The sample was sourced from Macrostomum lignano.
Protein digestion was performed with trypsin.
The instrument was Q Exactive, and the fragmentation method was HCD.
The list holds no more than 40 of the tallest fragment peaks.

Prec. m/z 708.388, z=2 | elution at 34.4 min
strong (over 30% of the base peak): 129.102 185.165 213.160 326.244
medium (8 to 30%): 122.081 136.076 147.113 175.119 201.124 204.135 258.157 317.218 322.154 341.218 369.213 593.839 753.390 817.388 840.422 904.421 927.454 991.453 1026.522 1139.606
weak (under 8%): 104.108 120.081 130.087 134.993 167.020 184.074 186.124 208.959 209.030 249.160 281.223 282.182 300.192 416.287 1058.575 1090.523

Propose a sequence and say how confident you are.
1) IVIVSSPSPVDM[Oxidation]R (90%)

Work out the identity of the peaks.
175.119 -> y1; 322.154 -> y2; 817.388 -> y7; 904.421 -> y8; 991.453 -> y9; 1090.523 -> y10; 213.160 -> b2; 326.244 -> b3; 258.157 -> y2-CH4SO; 753.390 -> y7-CH4SO; 840.422 -> y8-CH4SO; 927.454 -> y9-CH4SO; 1026.522 -> y10-CH4SO; 1139.606 -> y11-CH4SO; 185.165 -> a2; 282.182 -> IVS-H2O internal; 300.192 -> IVS internal